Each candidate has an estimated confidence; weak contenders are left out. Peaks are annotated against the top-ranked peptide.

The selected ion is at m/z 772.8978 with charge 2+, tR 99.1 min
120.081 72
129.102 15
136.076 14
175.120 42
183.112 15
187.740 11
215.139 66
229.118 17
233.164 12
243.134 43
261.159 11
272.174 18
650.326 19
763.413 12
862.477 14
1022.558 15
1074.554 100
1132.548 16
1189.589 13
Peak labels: 175.120 y1; 650.326 y5; 763.413 y6; 862.477 y7; 1074.554 y9; 1189.589 y10; 243.134 b2; 215.139 a2; 229.118 int LD; 120.081 F immonium
Rank 1: ELLDPDVIAQFER
Reliability: 90%
Modified residues: none
Chemical formula: C69H109N17O23
Calculated mass: 1543.7882 Da
Precursor error: -4.6 ppm
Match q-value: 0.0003

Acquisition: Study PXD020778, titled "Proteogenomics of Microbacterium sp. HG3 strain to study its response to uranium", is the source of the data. Organism of origin: Microbacterium sp. Experimental condition: strain: HG3. Digested with trypsin. The measurements were made on Q Exactive HF.